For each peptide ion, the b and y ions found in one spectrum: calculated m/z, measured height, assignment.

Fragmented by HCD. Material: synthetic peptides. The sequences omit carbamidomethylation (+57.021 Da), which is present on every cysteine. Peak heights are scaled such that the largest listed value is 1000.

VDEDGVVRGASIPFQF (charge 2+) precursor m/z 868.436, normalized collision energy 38
166.086=455 = y1
215.103=227 = b2
294.145=727 = y2
344.145=45 = b3
441.213=121 = y3
459.172=45 = b4
516.194=167 = b5
538.266=455 = y4
615.262=167 = b6
651.350=30 = y5
714.330=45 = b7
870.432=197 = b8
927.453=61 = b9
998.490=91 = b10
1022.542=76 = y9
1085.522=1000 = b11
1121.610=91 = y10
1198.606=636 = b12
1277.700=76 = y12
1295.659=15 = b13
1392.727=30 = y13
1442.727=106 = b14

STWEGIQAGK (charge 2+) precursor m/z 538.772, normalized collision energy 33
147.113=80 = y1
189.087=240 = b2
204.134=170 = y2
275.171=320 = y3
375.166=40 = b3
403.230=250 = y4
444.732=70 = y8^2
516.314=100 = y5
561.230=10 = b5
573.336=1000 = y6
702.378=820 = y7
888.457=450 = y8

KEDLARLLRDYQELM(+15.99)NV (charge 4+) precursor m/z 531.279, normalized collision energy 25
118.086=90 = y1
232.129=120 = y2
486.256=120 = b4
501.276=30 = b12^3
544.290=220 = b13^3
581.984=530 = b14^3
605.849=30 = b10^2
630.996=1000 = b15^3
669.011=570 = b16^3
815.931=50 = b13^2
872.473=50 = b14^2
945.991=40 = b15^2

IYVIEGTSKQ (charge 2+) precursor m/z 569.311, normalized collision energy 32
147.076=400 = y1
275.171=150 = y2
277.155=1000 = b2
362.203=140 = y3
376.223=270 = b3
381.703=20 = y7^2
463.251=60 = y4
489.307=20 = b4
520.273=340 = y5
649.315=450 = y6
762.399=610 = y7
861.468=650 = y8
1024.531=180 = y9

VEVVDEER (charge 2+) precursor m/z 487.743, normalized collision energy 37
175.119=280 = y1
229.118=890 = b2
304.162=360 = y2
328.187=70 = b3
433.204=430 = y3
548.231=440 = y4
647.299=640 = y5
746.368=1000 = y6
875.411=300 = y7

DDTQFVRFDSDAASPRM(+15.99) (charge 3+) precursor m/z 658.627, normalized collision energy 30
231.061=510 = b2
289.142=50 = y5^2
332.109=190 = b3
419.207=80 = y3
431.706=20 = b7^2
460.167=100 = b4
506.239=30 = y4
577.276=340 = y5
607.236=110 = b5
634.788=380 = y11^2
648.313=330 = y6
684.322=500 = y12^2
706.304=20 = b6
757.856=1000 = y13^2
763.340=120 = y7
821.886=340 = y14^2
850.372=150 = y8
862.405=50 = b7
872.410=180 = y15^2
965.399=30 = y9
1009.474=20 = b8
1112.468=30 = y10
1124.501=40 = b9
1326.560=20 = b11

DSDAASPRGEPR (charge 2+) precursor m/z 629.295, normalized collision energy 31
175.119=50 = y1
203.066=20 = b2
272.172=1000 = y2
318.093=50 = b3
356.198=20 = y6^2
389.130=40 = b4
435.233=10 = y8^2
458.236=10 = y4
460.167=20 = b5
470.752=440 = y9^2
528.265=30 = y10^2
571.781=450 = y11^2
800.353=10 = b8
857.375=10 = b9
986.417=670 = b10
1083.470=20 = b11

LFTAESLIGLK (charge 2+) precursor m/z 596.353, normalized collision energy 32
147.113=100 = y1
260.197=40 = y2
261.160=400 = b2
317.218=300 = y3
362.207=80 = b3
415.753=10 = y8^2
430.302=170 = y4
543.386=60 = y5
630.419=250 = y6
759.461=330 = y7
830.498=390 = y8
931.546=1000 = y9
1078.614=130 = y10

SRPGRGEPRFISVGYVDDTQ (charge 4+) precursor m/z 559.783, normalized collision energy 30
147.076=410 = y1
244.140=10 = b2
248.124=100 = y2
370.694=70 = b7^2
499.608=90 = b14^3
553.962=320 = b15^3
586.985=190 = b16^3
625.327=370 = b17^3
663.669=1000 = b18^3
664.997=30 = y18^3
697.352=230 = b19^3
748.908=30 = b14^2
830.439=50 = b15^2
879.974=10 = b16^2
937.487=10 = b17^2
995.000=30 = b18^2

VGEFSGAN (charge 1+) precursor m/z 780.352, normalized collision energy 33
133.061=520 = y1
157.097=380 = b2
204.098=280 = y2
261.119=130 = y3
286.140=1000 = b3
348.151=420 = y4
433.208=140 = b4
495.220=230 = y5
520.240=80 = b5
577.262=60 = b6
648.299=160 = b7

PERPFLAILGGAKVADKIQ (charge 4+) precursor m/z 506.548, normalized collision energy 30
147.076=419 = y1
227.103=11 = b2
240.632=11 = b4^2
260.160=151 = y2
314.166=172 = b5^2
337.198=32 = y6^2
367.221=75 = y11^3
370.708=312 = b6^2
383.204=65 = b3
388.255=65 = y3
401.245=75 = y7^2
404.915=21 = y12^3
406.227=645 = b7^2
436.764=21 = y8^2
462.769=258 = b8^2
465.274=75 = y9^2
483.957=11 = b14^3
493.785=979 = y10^2
503.282=118 = y4
519.311=65 = b9^2
547.821=43 = b10^2
550.327=1000 = y11^2
574.320=344 = y5
576.332=75 = b11^2
599.696=65 = y17^3
606.869=323 = y12^2
611.851=21 = b12^2
626.372=21 = b18^3
627.325=290 = b5
642.388=290 = y13^2
642.711=226 = y18^3
673.388=237 = y6
675.898=21 = b13^2
698.930=21 = y14^2
725.432=21 = b14^2
740.409=226 = b6
760.951=11 = b15^2
801.483=43 = y7
811.446=699 = b7
818.464=32 = b16^2
882.512=43 = b17^2
924.530=323 = b8
986.563=43 = y10
1037.614=21 = b9
1099.647=11 = y11
1151.657=21 = b11
1222.694=21 = b12

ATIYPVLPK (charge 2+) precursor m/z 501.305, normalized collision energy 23
147.113=20 = y1
173.092=300 = b2
244.166=150 = y2
277.189=40 = y5^2
286.176=90 = b3
357.250=40 = y3
358.721=30 = y6^2
415.263=210 = y7^2
449.239=70 = b4
456.318=10 = y4
465.787=80 = y8^2
553.371=830 = y5
645.361=10 = b6
716.434=1000 = y6
758.445=30 = b7
829.518=650 = y7
930.566=20 = y8

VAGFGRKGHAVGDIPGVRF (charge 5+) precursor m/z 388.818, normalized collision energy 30
166.086=40 = y1
171.113=140 = b2
228.134=40 = b3
288.169=570 = y5^2
322.187=60 = y2
418.223=30 = b13^3
421.256=120 = y3
455.754=120 = b9^2
478.277=1000 = y4
491.272=140 = b10^2
540.807=50 = b11^2
575.330=580 = y5
584.317=40 = y11^2
612.828=30 = y12^2
626.831=420 = b13^2
910.501=20 = b9